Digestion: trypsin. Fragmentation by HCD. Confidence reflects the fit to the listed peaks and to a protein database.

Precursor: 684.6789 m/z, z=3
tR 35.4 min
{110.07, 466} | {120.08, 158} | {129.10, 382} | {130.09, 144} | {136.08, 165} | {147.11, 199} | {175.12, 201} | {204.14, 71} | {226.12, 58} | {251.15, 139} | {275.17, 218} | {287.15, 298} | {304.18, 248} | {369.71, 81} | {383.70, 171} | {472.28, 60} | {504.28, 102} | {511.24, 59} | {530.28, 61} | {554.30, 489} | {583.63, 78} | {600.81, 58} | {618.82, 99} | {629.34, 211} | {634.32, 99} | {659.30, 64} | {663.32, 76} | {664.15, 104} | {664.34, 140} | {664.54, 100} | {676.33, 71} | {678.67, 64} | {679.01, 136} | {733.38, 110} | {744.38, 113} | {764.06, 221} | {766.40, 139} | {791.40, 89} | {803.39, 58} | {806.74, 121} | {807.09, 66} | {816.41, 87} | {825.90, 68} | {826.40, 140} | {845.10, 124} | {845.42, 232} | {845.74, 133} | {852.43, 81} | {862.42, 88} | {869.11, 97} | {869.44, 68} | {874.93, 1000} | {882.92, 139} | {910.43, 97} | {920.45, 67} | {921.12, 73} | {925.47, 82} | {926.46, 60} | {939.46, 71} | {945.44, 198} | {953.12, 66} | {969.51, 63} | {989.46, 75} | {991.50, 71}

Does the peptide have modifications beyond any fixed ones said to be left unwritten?
Negative.

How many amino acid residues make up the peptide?
18 amino acid residues.

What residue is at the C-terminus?
Arginine, symbol R.

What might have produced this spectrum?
{"FRPASAGEEVRESAYNLR": 0.99}

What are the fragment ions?
m/z 120.08: Imm-F
m/z 136.08: Imm-Y
m/z 175.12: y1
m/z 287.15: b2-NH3
m/z 304.18: b2
m/z 554.30: y9++
m/z 583.63: y16+++
m/z 600.81: b11++
m/z 618.82: y10++
m/z 678.67: p-H2O+++
m/z 679.01: p-NH3+++
m/z 744.38: b14++
m/z 816.41: b8
m/z 825.90: b15++
m/z 826.40: y15++
m/z 852.43: y7
m/z 874.93: y16++
m/z 882.92: b16++
m/z 939.46: b17++
m/z 945.44: b9
m/z 991.50: y8-NH3